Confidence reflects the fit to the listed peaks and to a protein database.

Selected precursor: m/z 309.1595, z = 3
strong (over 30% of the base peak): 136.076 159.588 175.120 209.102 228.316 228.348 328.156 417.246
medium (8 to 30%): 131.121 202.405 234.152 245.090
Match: HAHYLER 90%
Molecular formula: C41H60N14O11
Monoisotopic mass: 924.4566 Da
Precursor mass error: +0.1 ppm
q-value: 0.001
Precursor neutral mass: 924.457 Da
Peak assignments: 136.08: immonium Y; 175.12: y(1); 209.10: b(2); 328.16: b(3)-H2O; 417.25: y(3)

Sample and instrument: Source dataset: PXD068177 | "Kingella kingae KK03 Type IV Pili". The sample was prepared from Kingella kingae PYKK081. Conditions of this sample: strain: KK03; genotype: wild type; material: purified type IV pili; medium: chocolate agar. Protease for the digest: trypsin. The spectra were recorded on Orbitrap Exploris 480.